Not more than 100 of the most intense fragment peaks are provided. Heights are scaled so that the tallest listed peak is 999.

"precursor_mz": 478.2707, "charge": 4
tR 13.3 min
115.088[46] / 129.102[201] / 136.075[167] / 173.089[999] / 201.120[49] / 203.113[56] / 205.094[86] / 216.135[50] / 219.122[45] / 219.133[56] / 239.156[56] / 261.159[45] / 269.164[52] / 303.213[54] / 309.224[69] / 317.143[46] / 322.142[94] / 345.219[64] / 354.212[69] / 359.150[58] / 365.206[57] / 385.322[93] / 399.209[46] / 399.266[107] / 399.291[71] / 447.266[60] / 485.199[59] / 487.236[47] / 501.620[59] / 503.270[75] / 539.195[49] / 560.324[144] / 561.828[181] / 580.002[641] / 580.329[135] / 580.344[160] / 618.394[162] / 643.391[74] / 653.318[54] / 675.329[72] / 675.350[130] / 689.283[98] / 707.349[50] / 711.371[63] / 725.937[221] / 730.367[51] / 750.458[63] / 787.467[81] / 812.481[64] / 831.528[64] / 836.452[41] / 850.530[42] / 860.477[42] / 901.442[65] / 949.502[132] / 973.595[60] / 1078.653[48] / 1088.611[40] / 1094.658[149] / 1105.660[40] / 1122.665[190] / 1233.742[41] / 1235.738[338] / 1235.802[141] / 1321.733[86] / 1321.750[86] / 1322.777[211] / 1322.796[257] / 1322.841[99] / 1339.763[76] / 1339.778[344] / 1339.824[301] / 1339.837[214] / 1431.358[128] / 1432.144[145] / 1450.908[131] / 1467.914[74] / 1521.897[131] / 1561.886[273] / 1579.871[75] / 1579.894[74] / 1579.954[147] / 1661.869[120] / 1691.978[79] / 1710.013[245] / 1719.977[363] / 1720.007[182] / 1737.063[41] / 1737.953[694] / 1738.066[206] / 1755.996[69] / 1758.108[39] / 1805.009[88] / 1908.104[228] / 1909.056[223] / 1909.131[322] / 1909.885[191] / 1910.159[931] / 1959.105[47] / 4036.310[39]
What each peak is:
y2 +PG 173.089
y7 675.329
b6^3 261.159
b9 +MPI 1122.665
b9^2 561.828
b10 +L 1235.738
b10^2 618.394
b11 +S 1322.777
b12 +K 1450.908
b12^2 725.937
b13 +E 1579.894
b15 +SA 1737.953
b15^3 580.002
b9-NH3 1105.660
b13-H2O 1561.886
b15-H2O 1719.977
b15-H2O^2 860.477
a9 1094.658
b15^3 iso1 580.329
b15^3 iso1 580.344
Candidate: NLQLRRMPILSKESAPG - 0.90
Modifications: none
Calculated mass: 1909.0568 Da
Precursor error: -1.6 ppm
Share of listed intensity explained: 37%
Protein match: Sortilin-related receptor (SORL1, Q92673)
Location: 486-502

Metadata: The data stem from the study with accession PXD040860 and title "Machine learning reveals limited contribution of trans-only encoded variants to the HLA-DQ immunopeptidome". The sample originates from Homo sapiens. The peptides were analyzed without enzymatic digestion. Spectra from TripleTOF 5600.